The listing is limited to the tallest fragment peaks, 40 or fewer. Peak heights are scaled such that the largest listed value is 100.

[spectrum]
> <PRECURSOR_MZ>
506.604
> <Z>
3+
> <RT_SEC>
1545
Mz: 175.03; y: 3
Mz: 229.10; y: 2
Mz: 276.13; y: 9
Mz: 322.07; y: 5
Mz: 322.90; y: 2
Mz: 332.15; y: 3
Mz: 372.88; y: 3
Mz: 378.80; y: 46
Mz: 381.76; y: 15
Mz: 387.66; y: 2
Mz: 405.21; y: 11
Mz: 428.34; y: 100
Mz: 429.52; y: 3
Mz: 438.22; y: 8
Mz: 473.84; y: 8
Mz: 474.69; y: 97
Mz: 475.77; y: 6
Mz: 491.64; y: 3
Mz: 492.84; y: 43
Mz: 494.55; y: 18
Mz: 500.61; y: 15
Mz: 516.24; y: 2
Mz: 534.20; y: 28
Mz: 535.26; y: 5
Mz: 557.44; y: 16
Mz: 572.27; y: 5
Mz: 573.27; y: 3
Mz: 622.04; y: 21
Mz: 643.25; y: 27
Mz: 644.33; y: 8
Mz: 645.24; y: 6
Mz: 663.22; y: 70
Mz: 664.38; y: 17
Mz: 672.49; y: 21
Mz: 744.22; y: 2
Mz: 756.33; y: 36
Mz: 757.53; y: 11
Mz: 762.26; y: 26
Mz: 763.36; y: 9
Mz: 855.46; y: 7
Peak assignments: 175.03 [y1 +R], 276.13 [y2 +T], 405.21 [y3 +E], 534.20 [y4 +E], 663.22 [y5 +E], 332.15 [y5++], 762.26 [y6 +V], 381.76 [y6++], 438.22 [y7++ +L], 473.84 [y8++ +A], 572.27 [b4], 643.25 [b5 +A], 756.33 [b6 +L], 378.80 [b6++], 855.46 [b7 +V], 428.34 [b7++], 492.84 [b8++ +E], 557.44 [b9++ +E], 622.04 [b10++ +E], 672.49 [b11++ +T], 516.24 [y4-H2O], 535.26 [y4 isotope], 644.33 [b5 isotope], 664.38 [y5 isotope], 757.53 [b6 isotope], 763.36 [y6 isotope]
Matches:
* [TMT6plex]-EAAAALVEEETR | 0.99
Molecular formula: C61[13C]4H109N16[15N]O24 | Share of listed intensity explained: 77% | Cleavages seen: 8 of 11 | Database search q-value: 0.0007 | Protein match: Pre-mRNA-splicing factor SPF27 (BCAS2, O75934) | Taxon: Homo sapiens

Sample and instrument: Sample: Homo sapiens. The sample: material: nuclear lysate; extract: streptavidin enrichment of biotin-tagged chromatin proteins. Digestion enzyme: trypsin. Instrument and fragmentation method: LTQ Orbitrap, CID. MS2 resolution: low (0.5 m/z tolerance).